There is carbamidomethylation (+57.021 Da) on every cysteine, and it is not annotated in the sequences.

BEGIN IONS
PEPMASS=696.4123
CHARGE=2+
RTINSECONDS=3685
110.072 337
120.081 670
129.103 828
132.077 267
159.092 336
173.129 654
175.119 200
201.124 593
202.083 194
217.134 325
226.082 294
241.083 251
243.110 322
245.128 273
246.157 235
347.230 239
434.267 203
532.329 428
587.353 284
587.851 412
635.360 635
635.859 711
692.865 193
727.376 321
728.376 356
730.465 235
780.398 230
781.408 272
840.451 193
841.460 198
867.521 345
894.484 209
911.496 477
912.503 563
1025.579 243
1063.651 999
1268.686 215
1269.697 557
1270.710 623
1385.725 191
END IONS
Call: SLQPVHMVLVLR (likely)
Observed mass: 1390.810 Da
Annotated peaks:
mz,ion
175.12,y1
730.47,y6
867.52,y7
434.27,y7(2+)
1063.65,y9
532.33,y9(2+)
201.12,b2
587.85,y10-17(2+)
173.13,a2
110.07,Imm-H

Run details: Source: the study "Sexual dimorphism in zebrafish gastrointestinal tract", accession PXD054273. This one is from Danio rerio. Experimental condition: material: gastrointestinal tract. Enzymatic digestion was performed using trypsin. Measured on Q Exactive HF (HCD).